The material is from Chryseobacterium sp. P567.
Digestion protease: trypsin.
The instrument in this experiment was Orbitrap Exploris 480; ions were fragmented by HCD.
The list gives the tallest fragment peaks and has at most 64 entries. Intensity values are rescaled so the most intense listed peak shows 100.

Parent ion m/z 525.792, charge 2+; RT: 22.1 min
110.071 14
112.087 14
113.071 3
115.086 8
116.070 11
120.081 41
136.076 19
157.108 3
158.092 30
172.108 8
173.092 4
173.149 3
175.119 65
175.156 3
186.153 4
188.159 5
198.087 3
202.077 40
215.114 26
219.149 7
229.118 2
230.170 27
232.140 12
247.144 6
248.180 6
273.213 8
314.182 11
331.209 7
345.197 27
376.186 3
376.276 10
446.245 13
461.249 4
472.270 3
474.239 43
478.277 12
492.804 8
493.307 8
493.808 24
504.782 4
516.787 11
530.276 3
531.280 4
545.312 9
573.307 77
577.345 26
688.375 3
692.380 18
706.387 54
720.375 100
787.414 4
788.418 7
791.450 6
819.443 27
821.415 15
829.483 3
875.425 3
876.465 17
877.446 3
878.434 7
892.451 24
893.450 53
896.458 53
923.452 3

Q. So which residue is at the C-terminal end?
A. R = arginine.

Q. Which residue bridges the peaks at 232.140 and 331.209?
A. Between the peaks lies a gap of 99.069, matching valine (V), for which the residue mass is 99.068.

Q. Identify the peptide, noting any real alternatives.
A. (+229.16)-DEVFVGR (prob. 99%)

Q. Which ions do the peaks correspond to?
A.
imm(R-NH3) 112.09
imm(F) 120.08
y1-H2O 157.11
y1-NH3 158.09
y1 175.12
y2-NH3 215.11
internal VF-CO 219.15
internal EV 229.12
tag ion 230.17
y2 232.14
internal VF 247.14
y3-NH3 314.18
y3 331.21
b1 345.20
internal EVF 376.19
a2 446.25
y4-NH3 461.25
b2 474.24
y4 478.28
prec-H2O²⁺ 516.79
a3 545.31
b3 573.31
y5 577.35
y6-H2O 688.38
a4 692.38
y6 706.39
b4 720.38
a5 791.45
b5 819.44
b6 876.47

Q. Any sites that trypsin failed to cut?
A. It has none.

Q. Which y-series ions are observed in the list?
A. y1, y2, y3, y4, y5 and y6.

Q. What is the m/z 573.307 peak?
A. The annotation at m/z 573.307 is b3, which stands for the first 3 residues (DEV), charge 1+.

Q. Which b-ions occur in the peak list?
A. b1, b2, b3, b4, b5 and b6.